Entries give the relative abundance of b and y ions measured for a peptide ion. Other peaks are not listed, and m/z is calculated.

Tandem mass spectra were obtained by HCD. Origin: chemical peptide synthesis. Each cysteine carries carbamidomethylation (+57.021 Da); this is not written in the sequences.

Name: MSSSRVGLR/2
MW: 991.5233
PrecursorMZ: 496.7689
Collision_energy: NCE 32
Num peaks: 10
175.119 100 y1
219.080 31 b2
344.217 8 y6^2
345.224 16 y3
387.733 14 y7^2
431.249 11 y8^2
444.293 32 y4
549.245 18 b5
705.335 12 b7
818.419 54 b8

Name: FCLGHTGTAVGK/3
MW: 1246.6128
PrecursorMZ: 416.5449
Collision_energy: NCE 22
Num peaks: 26
147.113 5 y1
204.134 13 y2
303.203 4 y3
308.106 25 b2
308.139 5 b5^2
317.182 2 y7^2
358.663 2 b6^2
374.240 3 y4
385.711 16 y8^2
387.174 1 b7^2
414.222 26 y9^2
421.190 1 b3
437.697 1 b8^2
470.764 100 y10^2
473.216 3 b9^2
475.287 3 y5
478.212 1 b4
522.750 1 b10^2
532.309 12 y6
550.779 90 y11^2
633.357 15 y7
716.318 1 b6
770.416 2 y8
827.437 6 y9
874.388 1 b8
945.425 3 b9

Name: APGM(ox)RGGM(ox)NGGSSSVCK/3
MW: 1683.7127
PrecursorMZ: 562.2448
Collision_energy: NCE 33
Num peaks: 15
147.113 24 y1
169.097 15 b2
307.143 52 y2
406.212 7 y3
481.203 7 b10^2
493.244 9 y4
509.713 9 b11^2
580.276 16 y5
667.308 18 y6
724.329 31 y7
730.308 8 y14^2
758.819 100 y15^2
781.351 25 y8
807.345 33 y16^2
895.394 10 y9

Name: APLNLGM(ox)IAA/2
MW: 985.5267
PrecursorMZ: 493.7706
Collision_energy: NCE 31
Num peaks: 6
161.092 40 y2
169.097 10 b2
282.181 19 b3
566.330 56 b6
713.365 100 b7
826.449 50 b8

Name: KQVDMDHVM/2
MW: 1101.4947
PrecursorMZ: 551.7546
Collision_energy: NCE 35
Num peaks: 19
150.058 14 y1
249.127 23 y2
257.161 12 b2
356.229 9 b3
359.165 1 b6^2
374.144 1 y6^2
386.186 21 y3
427.695 100 b7^2
471.256 7 b4
477.229 10 b8^2
501.213 6 y4
602.297 4 b5
632.253 5 y5
717.324 45 b6
747.280 8 y6
846.348 15 y7
854.383 24 b7
953.451 1 b8
974.407 5 y8

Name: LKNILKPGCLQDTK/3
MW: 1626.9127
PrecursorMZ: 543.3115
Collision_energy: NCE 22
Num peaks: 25
147.113 2 y1
242.186 28 b2
248.160 39 y2
355.750 1 b6^2
356.229 4 b3
363.187 1 y3
404.276 1 b7^2
459.721 7 y8^2
469.313 4 b4
491.246 1 y4
523.769 5 y9^2
569.344 1 b10^2
580.311 13 y10^2
582.397 4 b5
604.330 1 y5
636.853 10 y11^2
690.887 49 b12^2
693.874 100 y12^2
710.492 2 b6
741.411 1 b13^2
757.922 3 y13^2
821.382 1 y7
918.435 7 y8
1046.530 1 y9
1159.614 1 y10

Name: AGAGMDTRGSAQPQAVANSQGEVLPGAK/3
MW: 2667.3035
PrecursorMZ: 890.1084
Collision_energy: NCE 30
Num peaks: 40
129.066 3 b2
147.113 3 y1
200.103 4 b3
218.150 5 y2
257.124 2 b4
275.171 6 y3
372.224 100 y4
388.165 2 b5
452.701 1 b10^2
485.308 17 y5
488.219 2 b11^2
503.192 2 b6
552.249 8 b12^2
584.377 7 y6
600.775 8 b13^2
664.804 11 b14^2
700.323 21 b15^2
713.419 2 y7
749.857 1 b16^2
760.341 4 b8
770.441 14 y8
783.418 5 y16^2
785.376 2 b17^2
898.499 6 y9
904.394 9 b10
975.431 15 b11
978.453 1 b21^2
985.531 9 y10
1083.567 2 y22^2
1099.574 13 y11
1103.490 76 b12
1141.080 1 y23^2
1170.611 16 y12
1269.680 6 y13
1328.601 5 b14
1340.717 5 y14
1399.638 4 b15
1498.707 3 b16
1565.828 2 y16
1569.744 2 b17

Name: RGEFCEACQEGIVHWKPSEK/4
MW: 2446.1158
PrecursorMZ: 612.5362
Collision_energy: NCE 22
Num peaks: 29
147.113 1 y1
245.624 1 b4^2
325.639 15 b5^2
343.172 6 b3
390.161 34 b6^2
425.679 41 b7^2
456.240 2 y7^2
460.240 5 y4
479.921 9 y12^3
490.241 28 b4
505.695 12 b8^2
505.775 3 y8^2
533.265 38 y13^3
556.944 24 y14^3
562.317 3 y9^2
569.724 6 b9^2
588.335 1 y5
590.827 52 y10^2
634.245 13 b10^2
650.271 25 b5
655.349 57 y11^2
719.378 69 y12^2
779.314 52 b6
799.393 100 y13^2
834.912 46 y14^2
850.351 36 b7
899.433 16 y15^2
911.473 2 y7
1010.382 7 b8

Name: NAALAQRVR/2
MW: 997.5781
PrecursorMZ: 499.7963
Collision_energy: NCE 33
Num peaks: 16
175.119 77 y1
186.087 100 b2
257.124 69 b3
274.187 16 y2
315.196 5 y5^2
370.208 12 b4
371.738 8 y6^2
407.256 27 y7^2
430.288 5 y3
441.246 3 b5
442.775 29 y8^2
558.347 14 y4
629.384 37 y5
742.468 33 y6
813.505 29 y7
824.474 21 b8

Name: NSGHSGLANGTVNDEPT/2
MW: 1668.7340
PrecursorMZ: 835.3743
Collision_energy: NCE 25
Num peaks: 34
120.066 2 y1
202.082 1 b2
217.118 100 y2
346.161 3 y3
396.163 2 b4
448.204 1 b10^2
461.188 1 y4
483.195 2 b5
498.728 1 b11^2
540.216 1 b6
548.263 1 b12^2
575.231 3 y5
605.284 1 b13^2
653.300 6 b7
662.797 6 b14^2
674.299 1 y6
706.326 1 y14^2
724.337 7 b8
727.319 9 b15^2
734.837 1 y15^2
775.347 1 y7
775.845 2 b16^2
778.353 1 y16^2
832.368 1 y8
838.380 5 b9
895.402 2 b10
946.411 1 y9
996.449 5 b11
1017.448 1 y10
1095.518 11 b12
1209.561 5 b13
1324.588 6 b14
1453.630 40 b15
1468.666 1 y15